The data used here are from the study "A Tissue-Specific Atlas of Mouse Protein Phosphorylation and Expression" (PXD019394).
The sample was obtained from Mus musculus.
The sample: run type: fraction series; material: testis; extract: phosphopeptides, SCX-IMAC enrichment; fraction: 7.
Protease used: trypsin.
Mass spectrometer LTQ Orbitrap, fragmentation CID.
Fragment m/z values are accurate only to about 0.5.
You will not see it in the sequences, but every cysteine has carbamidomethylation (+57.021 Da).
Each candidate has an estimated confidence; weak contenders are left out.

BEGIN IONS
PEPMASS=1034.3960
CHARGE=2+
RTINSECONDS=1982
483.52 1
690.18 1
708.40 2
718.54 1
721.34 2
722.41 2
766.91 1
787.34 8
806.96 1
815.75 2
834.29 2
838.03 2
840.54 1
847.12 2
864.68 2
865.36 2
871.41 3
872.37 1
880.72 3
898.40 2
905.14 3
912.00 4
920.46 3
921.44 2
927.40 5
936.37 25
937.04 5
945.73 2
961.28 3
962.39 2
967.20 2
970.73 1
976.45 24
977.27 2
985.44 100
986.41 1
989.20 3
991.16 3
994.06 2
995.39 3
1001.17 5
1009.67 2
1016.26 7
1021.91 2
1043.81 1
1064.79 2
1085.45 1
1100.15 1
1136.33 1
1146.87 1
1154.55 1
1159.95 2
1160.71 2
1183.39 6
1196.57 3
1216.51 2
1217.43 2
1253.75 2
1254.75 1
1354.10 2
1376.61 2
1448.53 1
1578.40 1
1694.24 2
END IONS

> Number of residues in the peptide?
A total of 17 residues.

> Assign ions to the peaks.
y7 = 787.34, y10-H2O = 1216.51, y15-H2O 2+ = 920.46, b8-H3PO4 = 865.36, b10-H3PO4 = 1183.39, precursor-H3PO4 2+ = 985.44

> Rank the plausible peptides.
IPEPDS[Phospho]DEHT[Phospho]PAEDEVK
ID confidence: 99%